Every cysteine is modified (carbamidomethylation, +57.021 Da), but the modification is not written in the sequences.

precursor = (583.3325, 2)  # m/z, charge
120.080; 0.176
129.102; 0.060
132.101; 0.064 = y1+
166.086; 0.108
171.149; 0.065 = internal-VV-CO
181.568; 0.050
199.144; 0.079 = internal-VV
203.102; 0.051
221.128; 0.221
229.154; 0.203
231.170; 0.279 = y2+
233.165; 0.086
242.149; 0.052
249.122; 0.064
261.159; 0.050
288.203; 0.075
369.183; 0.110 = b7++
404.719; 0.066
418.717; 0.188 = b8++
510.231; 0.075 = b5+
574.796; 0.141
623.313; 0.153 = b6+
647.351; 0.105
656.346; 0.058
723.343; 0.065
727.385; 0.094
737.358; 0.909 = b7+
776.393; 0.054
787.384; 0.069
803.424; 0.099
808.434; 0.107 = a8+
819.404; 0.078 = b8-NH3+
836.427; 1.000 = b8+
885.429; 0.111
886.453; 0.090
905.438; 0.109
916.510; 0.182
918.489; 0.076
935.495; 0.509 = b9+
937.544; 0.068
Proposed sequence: LHDSGLNVVVL
ID confidence: 0.99
Modifications: none
Molecular formula: C52H88N14O16
Matched intensity: 58%
Backbone bonds with an ion: 6 of 10
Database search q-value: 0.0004
Protein match: Amine oxidase [flavin-containing] B (MAOB, P27338)
Location: 23-33
Organism: Homo sapiens
Precursor neutral mass: 1164.650 Da

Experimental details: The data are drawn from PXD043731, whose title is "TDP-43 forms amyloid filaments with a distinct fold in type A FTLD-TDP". Sample origin: Homo sapiens. Peptides were produced with chymotrypsin as the protease. Instrument = Orbitrap Eclipse; fragmentation = HCD.